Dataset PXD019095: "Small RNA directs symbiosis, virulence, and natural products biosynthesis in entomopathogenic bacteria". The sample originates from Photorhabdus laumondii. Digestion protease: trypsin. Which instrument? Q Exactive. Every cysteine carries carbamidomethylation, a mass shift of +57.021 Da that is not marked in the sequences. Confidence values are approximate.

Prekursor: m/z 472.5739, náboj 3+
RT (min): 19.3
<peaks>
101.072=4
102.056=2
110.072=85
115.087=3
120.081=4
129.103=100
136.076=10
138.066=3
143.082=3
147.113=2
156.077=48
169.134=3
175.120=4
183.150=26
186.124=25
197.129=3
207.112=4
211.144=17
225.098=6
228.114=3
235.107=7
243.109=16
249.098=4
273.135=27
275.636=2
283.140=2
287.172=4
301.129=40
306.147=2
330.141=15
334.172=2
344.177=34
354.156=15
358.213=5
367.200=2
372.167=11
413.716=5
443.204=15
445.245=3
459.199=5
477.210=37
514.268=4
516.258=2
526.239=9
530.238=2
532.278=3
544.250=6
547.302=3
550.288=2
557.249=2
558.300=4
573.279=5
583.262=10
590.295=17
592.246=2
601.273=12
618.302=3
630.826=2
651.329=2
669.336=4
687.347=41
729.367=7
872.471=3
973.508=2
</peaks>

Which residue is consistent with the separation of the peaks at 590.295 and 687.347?
The gap is 97.052, which matches proline (P), residue mass 97.053.

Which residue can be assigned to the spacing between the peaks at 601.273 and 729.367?
The residue matching the gap of 128.094 is lysine (K), residue mass 128.095.

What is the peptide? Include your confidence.
HYAATGKPLFSSH
Estimated confidence: near certain, 99%

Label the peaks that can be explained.
y1 at 156.077, y2 at 243.109, y3 at 330.141, y4 at 477.210, y5 at 590.295, y6 at 687.347, y6++ at 344.177, y8 at 872.471, y9 at 973.508, y11++ at 558.300, b2 at 301.129, b3 at 372.167, b4 at 443.204, b5 at 544.250, b6 at 601.273, b7 at 729.367, b8++ at 413.716, b12++ at 630.826, y1-H2O at 138.066, y2-H2O at 225.098, y4-H2O at 459.199, y6-H2O at 669.336, y10-NH3++ at 514.268, b3-H2O at 354.156, b5-H2O at 526.239, b6-H2O at 583.262, a2 at 273.135, a5 at 516.258, a6 at 573.279, int(AA-CO) at 115.087, int(AA) at 143.082, int(PL-CO) at 183.150, int(GK) at 186.124, int(YA-CO) at 207.112, int(PL) at 211.144, int(YA) at 235.107, int(TGK) at 287.172, int(YAA) at 306.147, int(PLF) at 358.213, int(PLFS) at 445.245, int(PLFSS) at 532.278, H immonium at 110.072, F immonium at 120.081, Y immonium at 136.076

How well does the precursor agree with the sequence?
Using the theoretical m/z of 472.5737, one obtains an error of +0.4 ppm.